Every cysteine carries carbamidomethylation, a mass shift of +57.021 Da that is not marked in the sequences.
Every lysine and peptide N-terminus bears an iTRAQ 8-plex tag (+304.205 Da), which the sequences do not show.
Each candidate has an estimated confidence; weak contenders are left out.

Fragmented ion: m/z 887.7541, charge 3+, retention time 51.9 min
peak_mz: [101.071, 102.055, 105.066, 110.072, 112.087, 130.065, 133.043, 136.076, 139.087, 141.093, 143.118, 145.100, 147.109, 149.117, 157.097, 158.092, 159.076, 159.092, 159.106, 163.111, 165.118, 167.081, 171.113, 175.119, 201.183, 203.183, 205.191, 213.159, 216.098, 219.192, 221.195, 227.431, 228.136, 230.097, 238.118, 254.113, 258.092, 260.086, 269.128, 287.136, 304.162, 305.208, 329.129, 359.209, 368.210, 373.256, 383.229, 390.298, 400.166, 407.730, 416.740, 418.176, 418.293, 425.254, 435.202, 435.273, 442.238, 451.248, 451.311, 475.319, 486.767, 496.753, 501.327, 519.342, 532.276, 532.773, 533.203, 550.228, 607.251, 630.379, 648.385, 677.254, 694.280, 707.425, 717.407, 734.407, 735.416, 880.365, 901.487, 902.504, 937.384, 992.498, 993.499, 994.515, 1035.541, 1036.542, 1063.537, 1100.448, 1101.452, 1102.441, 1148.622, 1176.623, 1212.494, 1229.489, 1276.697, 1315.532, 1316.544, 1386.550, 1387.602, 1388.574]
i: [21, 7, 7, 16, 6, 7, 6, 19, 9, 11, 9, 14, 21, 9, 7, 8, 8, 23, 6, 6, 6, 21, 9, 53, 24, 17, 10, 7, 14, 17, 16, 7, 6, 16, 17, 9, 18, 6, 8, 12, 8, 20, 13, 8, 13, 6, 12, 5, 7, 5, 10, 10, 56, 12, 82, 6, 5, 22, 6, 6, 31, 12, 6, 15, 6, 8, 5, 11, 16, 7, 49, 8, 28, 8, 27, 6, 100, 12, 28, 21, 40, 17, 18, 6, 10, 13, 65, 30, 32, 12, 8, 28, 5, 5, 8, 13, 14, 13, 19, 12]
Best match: LTESPCALVASQYGWSGN[+0.9840]MER
Posterior probability: 99%
Close rivals: -
Modifications: deamidation on N18
Formula: C107[13C]7H177N30[15N]O38S2
Cleavages seen: 18 of 20
Protein's organism: Capra hircus
Precursor neutral mass: 2660.240 Da
Explained peaks: imm. Q = 101.071, imm. E = 102.055, imm. R-17 = 112.087, imm. C(cam) = 133.043, imm. Y = 136.076, VA-28 internal = 143.118, y1-17 = 158.092, AS internal = 159.076, imm. W = 159.092, VA internal = 171.113, y1 = 175.119, LV internal = 213.159, SQ internal = 216.098, PC-28 internal = 230.097, PC internal = 258.092, SGN[+0.9840] internal = 260.086, y2-17 = 287.136, y2 = 304.162, PCA internal = 329.129, a1 = 390.298, y3-17 = 418.176, b1 = 418.293, y3 = 435.202, b2-18 = 501.327, b2 = 519.342, y4-17 = 533.203, y4 = 550.228, y5 = 607.251, b3-18 = 630.379, b3 = 648.385, y6-17 = 677.254, y6 = 694.280, a4 = 707.425, b4-18 = 717.407, b4 = 735.416, y7 = 880.365, y8 = 937.384, b6 = 992.498, b6 isotope = 993.499, a7 = 1035.541, b7 = 1063.537, y9 = 1100.448, y9 isotope = 1101.452, a8 = 1148.622, b8 = 1176.623, y11 = 1315.532, y11 isotope = 1316.544, y12 = 1386.550

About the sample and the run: Sample origin: Capra hircus. Experimental condition: strain: Anhui white goat; material: ovary; itraq mix: prepubertal and pubertal ovaries. Enzymatic digestion was performed using trypsin. Recorded on Q Exactive HF.